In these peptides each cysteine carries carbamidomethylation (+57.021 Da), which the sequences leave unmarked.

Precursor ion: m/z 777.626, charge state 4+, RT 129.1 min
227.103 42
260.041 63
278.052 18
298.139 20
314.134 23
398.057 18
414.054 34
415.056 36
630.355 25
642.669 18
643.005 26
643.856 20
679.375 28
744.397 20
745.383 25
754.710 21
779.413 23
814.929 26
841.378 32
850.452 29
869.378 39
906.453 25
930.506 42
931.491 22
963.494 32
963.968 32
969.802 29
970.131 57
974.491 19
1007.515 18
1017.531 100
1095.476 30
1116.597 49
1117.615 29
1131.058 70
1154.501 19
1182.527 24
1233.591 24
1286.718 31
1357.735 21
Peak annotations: [(630.36, "y5"), (745.38, "y6"), (930.51, "y8"), (1017.53, "y9"), (1116.60, "y10"), (1286.72, "y12"), (643.86, "y12++"), (1357.74, "y13"), (679.38, "y13++"), (779.41, "y15++"), (814.93, "y16++"), (850.45, "y17++"), (963.49, "y19++"), (642.67, "y19+++"), (1131.06, "y22++"), (969.80, "y30+++"), (1095.48, "b12"), (906.45, "y18-NH3++"), (298.14, "b3-H2O"), (227.10, "int. PE"), (314.13, "int. SPE"), (643.01, "y19+++ M+1"), (970.13, "y30+++ M+1")]
Best candidate: SIDGGAAAGFPESPEAAAEAGLVSGKDNIIDR with a sodium ion in place of a proton (+21.982 Da) (unlocalised) (0.40)
Observed mass: 3106.475 Da

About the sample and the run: The sample originates from Arabidopsis thaliana. Immunoprecipitation and mass spectrometry of Pol IV complexes from Arabidopsis flowers. NRPD1-3xFLAG variants (wild type, CYC to AAA, YPMF to AAAA) were expressed in nrpd1-3 mutants to test association with CLSY proteins. Non-transgenic wild type controls were used for CLSY IPs. Sample details: material: flowers, immunoprecipitated. Enzyme used for proteolysis: trypsin. Spectra were acquired on Q Exactive.